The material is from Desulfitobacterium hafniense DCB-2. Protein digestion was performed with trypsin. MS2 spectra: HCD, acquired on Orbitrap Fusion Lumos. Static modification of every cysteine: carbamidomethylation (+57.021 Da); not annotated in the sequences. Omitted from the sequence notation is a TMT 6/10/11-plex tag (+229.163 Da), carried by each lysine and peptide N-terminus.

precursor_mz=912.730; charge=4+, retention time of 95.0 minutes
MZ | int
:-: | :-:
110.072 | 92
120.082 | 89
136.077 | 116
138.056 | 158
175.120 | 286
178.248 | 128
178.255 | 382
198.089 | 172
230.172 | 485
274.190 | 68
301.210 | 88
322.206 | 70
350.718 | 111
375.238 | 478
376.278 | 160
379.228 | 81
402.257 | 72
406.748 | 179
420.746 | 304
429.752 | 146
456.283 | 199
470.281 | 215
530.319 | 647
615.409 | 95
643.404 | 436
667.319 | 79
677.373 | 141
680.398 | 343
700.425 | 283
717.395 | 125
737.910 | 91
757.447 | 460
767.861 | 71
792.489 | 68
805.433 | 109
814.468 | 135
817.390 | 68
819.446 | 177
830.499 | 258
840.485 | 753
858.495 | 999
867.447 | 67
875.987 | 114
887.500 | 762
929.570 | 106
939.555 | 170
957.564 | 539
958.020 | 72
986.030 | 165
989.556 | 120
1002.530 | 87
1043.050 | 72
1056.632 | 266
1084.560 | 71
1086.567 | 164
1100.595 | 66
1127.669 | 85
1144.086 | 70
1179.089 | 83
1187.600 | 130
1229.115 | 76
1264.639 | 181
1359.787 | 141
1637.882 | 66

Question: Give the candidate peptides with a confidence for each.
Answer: ATQLGGTVVAM[Oxidation]SDSNGYIYDKDGINLDTVR
Assignment confidence: 0.99
Alternative assignments: none in contention

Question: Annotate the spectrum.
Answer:
136.08  Imm-Y
175.12  y1
230.17  intact tag
274.19  y2
301.21  b1
375.24  y3
402.26  b2
530.32  b3
615.41  a4
643.40  b4
680.40  y10++
700.43  b5
717.40  y6
737.91  y11++
757.45  b6
819.45  y12++
830.50  a7
840.49  b7-H2O
858.50  b7
875.99  y13++
887.50  y8
929.57  a8
939.56  b8-H2O
957.56  b8
986.03  y15++
1002.53  y9
1043.05  y16++
1056.63  b9
1086.57  y17++
1127.67  b10
1144.09  y18++
1179.09  y19-NH3++
1187.60  y19++
1359.79  y10
1637.88  y12